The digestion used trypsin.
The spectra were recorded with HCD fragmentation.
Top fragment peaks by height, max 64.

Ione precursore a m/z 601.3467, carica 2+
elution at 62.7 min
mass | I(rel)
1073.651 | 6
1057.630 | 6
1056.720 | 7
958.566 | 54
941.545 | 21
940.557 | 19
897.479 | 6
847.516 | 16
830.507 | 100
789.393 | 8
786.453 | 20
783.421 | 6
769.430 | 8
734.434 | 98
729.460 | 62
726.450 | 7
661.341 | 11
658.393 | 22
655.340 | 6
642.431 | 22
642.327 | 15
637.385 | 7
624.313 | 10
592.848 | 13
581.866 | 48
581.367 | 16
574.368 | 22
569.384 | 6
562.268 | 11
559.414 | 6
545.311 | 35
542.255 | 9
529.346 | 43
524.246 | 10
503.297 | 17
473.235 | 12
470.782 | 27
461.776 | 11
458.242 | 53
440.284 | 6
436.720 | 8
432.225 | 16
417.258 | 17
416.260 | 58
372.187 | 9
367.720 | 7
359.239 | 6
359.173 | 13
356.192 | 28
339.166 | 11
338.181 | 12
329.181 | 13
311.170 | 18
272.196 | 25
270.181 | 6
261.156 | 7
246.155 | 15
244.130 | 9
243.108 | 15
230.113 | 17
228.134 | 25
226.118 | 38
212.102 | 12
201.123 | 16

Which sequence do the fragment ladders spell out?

In neutral form, the 2+ precursor at m/z 601.3467 has a mass of 1200.679 Da.

y ladder from the C-terminus, baseline water + proton = 19.018:
y2 246.155: +227.137 = maybe A + R, or L/I + N, or Q + V; order not shown
y3 359.239: +113.084 = L/I
y4 416.260: +57.021 = G
y5 529.346: +113.086 = L/I
y6 642.431: +113.085 = L/I
y7 729.460: +87.029 = S
y8 830.507: +101.047 = T
y9 958.566: +128.059 = Q
y10 1057.630: +99.064 = V
Spacing between the final y ion and MH+: 144.06 = maybe G + S; order not shown

From the N-terminus, the b series, with one proton (1.007) as its origin:
b2 244.130: +243.123 = maybe D + K, or R + S; order not shown
b3 372.187: +128.057 = Q
b4 473.235: +101.048 = T

What the steps support is <gap 144.06>VQTSLLGL<gap 227.137>; they leave the rest open. L stands for leucine or isoleucine, which have the same mass.

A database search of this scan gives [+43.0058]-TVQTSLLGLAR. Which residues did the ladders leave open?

144.06 Da is [+43.0058]-T, whose residues add up to 144.053.
227.137 Da is AR, whose residues add up to 227.138.
Calculated mass 1200.683 Da; observed 1200.679 Da.

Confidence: 0.99
Peak identities: 201.123 [SL internal], 212.102 [QT-H2O internal], 226.118 [b2-H2O], 228.134 [VQ internal], 230.113 [QT internal], 244.130 [b2], 246.155 [y2], 311.170 [VQT-H2O internal], 329.181 [VQT internal], 359.239 [y3], 372.187 [b3], 416.260 [y4], 470.782 [y9-H2O^2+], 473.235 [b4], 529.346 [y5], 542.255 [b5-H2O], 642.431 [y6], 655.340 [b6-H2O], 729.460 [y7], 830.507 [y8], 940.557 [y9-H2O], 941.545 [y9-NH3], 958.566 [y9], 1057.630 [y10]